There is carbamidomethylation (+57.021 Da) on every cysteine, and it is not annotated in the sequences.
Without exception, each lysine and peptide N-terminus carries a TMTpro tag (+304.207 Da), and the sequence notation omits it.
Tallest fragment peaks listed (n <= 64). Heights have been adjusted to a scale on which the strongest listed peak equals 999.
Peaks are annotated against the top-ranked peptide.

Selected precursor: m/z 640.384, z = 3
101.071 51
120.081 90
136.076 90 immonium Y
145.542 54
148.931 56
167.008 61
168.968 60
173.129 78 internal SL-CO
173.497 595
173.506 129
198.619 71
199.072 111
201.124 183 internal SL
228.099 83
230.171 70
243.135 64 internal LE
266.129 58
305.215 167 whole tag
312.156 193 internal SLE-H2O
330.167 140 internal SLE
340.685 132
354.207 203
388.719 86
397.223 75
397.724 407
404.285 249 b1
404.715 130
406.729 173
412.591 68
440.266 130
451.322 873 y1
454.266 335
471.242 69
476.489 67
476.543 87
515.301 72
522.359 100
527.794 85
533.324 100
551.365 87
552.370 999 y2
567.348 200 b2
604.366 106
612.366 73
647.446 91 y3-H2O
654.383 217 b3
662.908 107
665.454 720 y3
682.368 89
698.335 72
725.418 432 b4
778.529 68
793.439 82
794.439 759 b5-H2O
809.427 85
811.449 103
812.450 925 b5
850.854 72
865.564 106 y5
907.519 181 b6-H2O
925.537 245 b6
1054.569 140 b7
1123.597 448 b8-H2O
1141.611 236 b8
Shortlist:
1. VYSASLESLLTK (prob. 99%)
Mods: only the fixed ones
Calculated mass: 1918.1272 Da
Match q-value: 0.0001
Protein match: Myb-binding protein 1A (Mybbp1a, Q7TPV4)
Species: Mus musculus
Measured neutral mass: 1918.130 Da
Residues whose order the peaks leave open: none

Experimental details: Taxon: Mus musculus. Proteolysis: trypsin. The instrument was Orbitrap Fusion, and the fragmentation method was HCD.